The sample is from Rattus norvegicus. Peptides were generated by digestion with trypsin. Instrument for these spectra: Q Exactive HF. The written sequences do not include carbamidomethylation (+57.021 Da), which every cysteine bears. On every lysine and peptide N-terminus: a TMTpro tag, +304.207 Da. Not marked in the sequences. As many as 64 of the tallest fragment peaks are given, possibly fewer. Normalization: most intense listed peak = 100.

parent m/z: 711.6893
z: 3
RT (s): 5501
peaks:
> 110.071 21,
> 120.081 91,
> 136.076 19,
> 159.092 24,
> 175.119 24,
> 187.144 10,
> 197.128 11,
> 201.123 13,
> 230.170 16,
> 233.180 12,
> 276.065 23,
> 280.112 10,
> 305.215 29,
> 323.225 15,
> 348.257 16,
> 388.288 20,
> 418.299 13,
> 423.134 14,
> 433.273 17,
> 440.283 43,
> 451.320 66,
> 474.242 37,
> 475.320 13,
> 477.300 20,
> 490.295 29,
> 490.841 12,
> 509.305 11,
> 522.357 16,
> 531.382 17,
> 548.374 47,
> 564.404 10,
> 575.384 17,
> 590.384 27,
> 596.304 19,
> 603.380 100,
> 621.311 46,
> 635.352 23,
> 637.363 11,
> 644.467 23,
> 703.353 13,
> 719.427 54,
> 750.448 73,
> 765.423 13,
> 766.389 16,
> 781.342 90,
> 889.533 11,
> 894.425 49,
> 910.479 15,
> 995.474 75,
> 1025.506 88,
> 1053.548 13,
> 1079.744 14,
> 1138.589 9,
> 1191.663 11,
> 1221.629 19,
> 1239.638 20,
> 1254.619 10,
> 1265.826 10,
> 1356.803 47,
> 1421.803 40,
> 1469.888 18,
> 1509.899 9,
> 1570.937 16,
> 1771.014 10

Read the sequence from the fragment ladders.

Converting the precursor at m/z 711.6893 (3+) to neutral mass gives 2132.046 Da.

Reading from the C-terminal end, the y series starts at water plus a proton (19.018):
y1 175.119: +156.101 = R
y? 474.242: +299.123 = an open gap
y? 621.311: +147.069 = F
y? 781.342: +160.031 = C(+57.02)
y? 894.425: +113.083 = L/I
y? 995.474: +101.049 = T
Gap between the last y ion and the whole peptide (MH+): 1137.58 = an open gap

b ladder as read from the N-terminus, with a proton (1.007) as the base:
b1 433.273: +432.266 = Q with the terminal +304.21
b2 490.295: +57.022 = G
b3 603.380: +113.085 = L/I
b4 750.448: +147.068 = F
b5 910.479: +160.031 = C(+57.02)
b6 1025.506: +115.027 = D
b7 1138.589: +113.083 = L/I
b8 1239.638: +101.049 = T

The steps fix QGLFCDLTLCF<299.123>R, where a mass stands for residues that they leave open. Each L may be isoleucine.

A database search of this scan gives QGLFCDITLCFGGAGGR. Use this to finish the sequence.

299.123: GGAGG, 299.123 by calculation
Peptide mass: 2132.047 Da (calculated).

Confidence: almost certain, 99%
Explained peaks:
120.081	imm(F)
175.119	y(1)+
276.065	internal CD
305.215	intact tag
423.134	internal FCD
433.273	b(1)+
474.242	y(6)+
490.295	b(2)+
575.384	a(3)+
603.380	b(3)+
621.311	y(7)+
750.448	b(4)+
781.342	y(8)+
894.425	y(9)+
910.479	b(5)+
995.474	y(10)+
1025.506	b(6)+
1138.589	b(7)+
1221.629	b(8)-H2O+
1239.638	b(8)+